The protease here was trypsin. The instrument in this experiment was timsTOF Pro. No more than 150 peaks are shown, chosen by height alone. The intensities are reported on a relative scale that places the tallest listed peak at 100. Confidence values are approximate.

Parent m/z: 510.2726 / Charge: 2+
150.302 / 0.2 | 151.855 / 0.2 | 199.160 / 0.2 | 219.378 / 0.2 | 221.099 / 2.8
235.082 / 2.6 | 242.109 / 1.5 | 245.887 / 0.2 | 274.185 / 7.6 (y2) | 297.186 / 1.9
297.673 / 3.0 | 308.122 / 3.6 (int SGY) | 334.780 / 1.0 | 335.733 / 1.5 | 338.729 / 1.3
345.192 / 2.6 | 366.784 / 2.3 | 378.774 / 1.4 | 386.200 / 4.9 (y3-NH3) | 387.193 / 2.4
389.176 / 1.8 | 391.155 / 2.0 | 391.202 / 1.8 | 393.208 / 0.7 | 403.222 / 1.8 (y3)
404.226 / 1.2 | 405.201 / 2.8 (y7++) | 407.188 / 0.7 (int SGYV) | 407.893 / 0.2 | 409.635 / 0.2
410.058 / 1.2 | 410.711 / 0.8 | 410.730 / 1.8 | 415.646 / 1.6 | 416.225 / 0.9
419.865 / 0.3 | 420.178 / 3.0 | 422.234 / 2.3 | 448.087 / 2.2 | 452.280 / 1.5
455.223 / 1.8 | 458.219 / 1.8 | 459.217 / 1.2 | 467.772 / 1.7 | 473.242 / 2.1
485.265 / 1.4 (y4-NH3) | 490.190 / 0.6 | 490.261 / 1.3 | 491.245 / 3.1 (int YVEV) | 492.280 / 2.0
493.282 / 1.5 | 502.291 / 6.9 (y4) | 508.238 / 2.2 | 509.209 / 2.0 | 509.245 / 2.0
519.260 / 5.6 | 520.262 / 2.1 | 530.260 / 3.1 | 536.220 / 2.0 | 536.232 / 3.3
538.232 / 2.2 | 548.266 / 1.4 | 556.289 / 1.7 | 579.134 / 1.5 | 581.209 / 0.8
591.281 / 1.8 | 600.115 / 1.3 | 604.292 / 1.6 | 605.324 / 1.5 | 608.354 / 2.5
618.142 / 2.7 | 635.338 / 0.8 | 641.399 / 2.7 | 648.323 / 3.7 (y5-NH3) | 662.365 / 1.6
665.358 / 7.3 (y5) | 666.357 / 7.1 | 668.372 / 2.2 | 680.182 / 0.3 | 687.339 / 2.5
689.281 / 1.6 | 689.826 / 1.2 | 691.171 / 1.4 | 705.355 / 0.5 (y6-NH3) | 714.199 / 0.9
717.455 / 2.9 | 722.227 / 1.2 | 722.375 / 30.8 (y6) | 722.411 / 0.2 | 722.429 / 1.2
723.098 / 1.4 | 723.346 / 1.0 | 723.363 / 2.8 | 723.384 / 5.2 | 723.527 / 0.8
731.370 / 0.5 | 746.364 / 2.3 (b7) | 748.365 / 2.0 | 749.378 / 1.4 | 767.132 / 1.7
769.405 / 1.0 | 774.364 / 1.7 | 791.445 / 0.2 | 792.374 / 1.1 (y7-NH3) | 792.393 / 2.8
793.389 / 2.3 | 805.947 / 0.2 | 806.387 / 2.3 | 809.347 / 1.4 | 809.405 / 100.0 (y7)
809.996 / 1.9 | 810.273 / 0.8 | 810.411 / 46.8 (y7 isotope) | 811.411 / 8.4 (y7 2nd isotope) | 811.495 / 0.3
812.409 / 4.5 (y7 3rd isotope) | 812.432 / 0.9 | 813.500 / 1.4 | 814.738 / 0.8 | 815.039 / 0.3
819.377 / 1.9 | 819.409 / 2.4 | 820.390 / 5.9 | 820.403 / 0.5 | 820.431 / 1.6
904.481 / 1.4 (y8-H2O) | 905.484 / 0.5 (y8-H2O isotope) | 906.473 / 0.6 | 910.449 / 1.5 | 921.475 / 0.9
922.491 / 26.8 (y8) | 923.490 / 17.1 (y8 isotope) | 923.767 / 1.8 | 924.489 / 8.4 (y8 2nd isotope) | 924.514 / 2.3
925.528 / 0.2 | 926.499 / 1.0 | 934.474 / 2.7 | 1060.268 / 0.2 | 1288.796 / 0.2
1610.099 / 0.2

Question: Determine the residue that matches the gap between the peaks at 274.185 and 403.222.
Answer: The peaks are 129.037 apart, matching glutamate (E) with residue mass 129.043.

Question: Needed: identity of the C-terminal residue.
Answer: Arginine (R)

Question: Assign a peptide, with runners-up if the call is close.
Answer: {"PLSGYVEVR": "99%"}

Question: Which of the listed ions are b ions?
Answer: b7.

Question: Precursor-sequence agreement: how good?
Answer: The mass error is -13.8 ppm, as the calculated m/z is 510.2796.

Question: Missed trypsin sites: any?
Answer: It has none.

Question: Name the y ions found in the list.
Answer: y2, y3, y4, y5, y6, y7 and y8.